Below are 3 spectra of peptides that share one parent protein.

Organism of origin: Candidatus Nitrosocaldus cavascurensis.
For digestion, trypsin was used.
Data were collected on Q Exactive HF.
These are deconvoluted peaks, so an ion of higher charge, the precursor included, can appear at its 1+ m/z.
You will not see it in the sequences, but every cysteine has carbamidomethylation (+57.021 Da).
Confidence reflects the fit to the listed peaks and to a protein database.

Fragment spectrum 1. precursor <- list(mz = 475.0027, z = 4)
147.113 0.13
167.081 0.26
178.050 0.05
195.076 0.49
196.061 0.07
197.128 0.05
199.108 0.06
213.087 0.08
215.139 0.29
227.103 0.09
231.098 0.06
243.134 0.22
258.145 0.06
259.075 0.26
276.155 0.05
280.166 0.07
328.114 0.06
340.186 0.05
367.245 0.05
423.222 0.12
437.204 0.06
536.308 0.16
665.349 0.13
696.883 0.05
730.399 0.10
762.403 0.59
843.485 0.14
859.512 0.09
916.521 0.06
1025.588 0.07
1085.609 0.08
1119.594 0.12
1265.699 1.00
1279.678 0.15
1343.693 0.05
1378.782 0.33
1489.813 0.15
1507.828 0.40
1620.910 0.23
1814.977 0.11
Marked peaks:
mz,ion
147.11,y1
199.11,int PE-28
213.09,b2-64
215.14,int IE-28
227.10,int PE
243.13,int IE
258.15,y2-18
259.08,b2-18
276.16,y2
340.19,int ELP
367.25,int PLR
423.22,y3
536.31,y4
665.35,y5
730.40,int PLRHPE
762.40,y6
1265.70,y10
1378.78,y11
1489.81,y12-18
1507.83,y12
1620.91,y13
Plausible peptides:
1) EM[+15.9949]IELPLRHPEIFEK | 99%

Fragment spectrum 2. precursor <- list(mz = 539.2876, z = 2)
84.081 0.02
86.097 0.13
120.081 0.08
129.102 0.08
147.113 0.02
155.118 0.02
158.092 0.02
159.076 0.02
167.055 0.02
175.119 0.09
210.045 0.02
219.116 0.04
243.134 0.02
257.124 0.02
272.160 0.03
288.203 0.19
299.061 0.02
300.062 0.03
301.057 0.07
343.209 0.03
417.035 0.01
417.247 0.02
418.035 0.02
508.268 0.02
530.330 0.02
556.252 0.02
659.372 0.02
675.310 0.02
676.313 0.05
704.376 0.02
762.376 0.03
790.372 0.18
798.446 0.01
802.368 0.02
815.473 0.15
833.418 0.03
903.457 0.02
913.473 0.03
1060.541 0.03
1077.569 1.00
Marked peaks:
mz,ion
86.10,Imm-L/I
120.08,Imm-F
158.09,y1-17
175.12,y1
288.20,y2
417.25,y3
530.33,y4
659.37,y5
762.38,a6
790.37,b6
798.45,y6-17
815.47,y6
903.46,b7
913.47,y7-17
1077.57,precursor
Plausible peptides:
1) FDREIEIR | 99%

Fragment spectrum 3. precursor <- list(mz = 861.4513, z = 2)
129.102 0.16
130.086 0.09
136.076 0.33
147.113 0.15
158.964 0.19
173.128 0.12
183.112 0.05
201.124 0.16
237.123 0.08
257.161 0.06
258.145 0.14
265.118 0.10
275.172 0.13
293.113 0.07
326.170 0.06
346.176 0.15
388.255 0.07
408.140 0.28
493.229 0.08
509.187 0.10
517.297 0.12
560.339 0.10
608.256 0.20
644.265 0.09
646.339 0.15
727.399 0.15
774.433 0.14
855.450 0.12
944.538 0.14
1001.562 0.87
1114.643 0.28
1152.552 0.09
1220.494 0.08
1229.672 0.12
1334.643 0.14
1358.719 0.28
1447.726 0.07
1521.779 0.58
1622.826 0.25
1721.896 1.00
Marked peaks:
mz,ion
129.10,y1-18
130.09,y1-17
136.08,Imm-Y
147.11,y1
173.13,a2
183.11,b2-18
201.12,b2
237.12,int TY-28
257.16,y2-18
258.15,y2-17
265.12,int TY
275.17,y2
293.11,int YE
346.18,b3-18
388.26,y3
408.14,int YED
493.23,b4
509.19,int TYED
517.30,y4
608.26,b5
646.34,y5
774.43,y6
944.54,y8
1001.56,y9
1114.64,y10
1229.67,y11
1334.64,b12
1358.72,y12
1447.73,b13
1521.78,y13
1622.83,y14
1721.90,precursor
Plausible peptides:
1) VTYEDIGGLKEEIQK | 99%

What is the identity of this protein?
Cell division cycle protein 48 homolog AF_1297 (NCAV_1715, A0A2K5ATA1).

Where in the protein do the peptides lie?
VTYEDIGGLKEEIQK (175-189), EMIELPLRHPEIFEK (192-206), FDREIEIR (337-344).

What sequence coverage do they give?
5% (38 of 723 residues).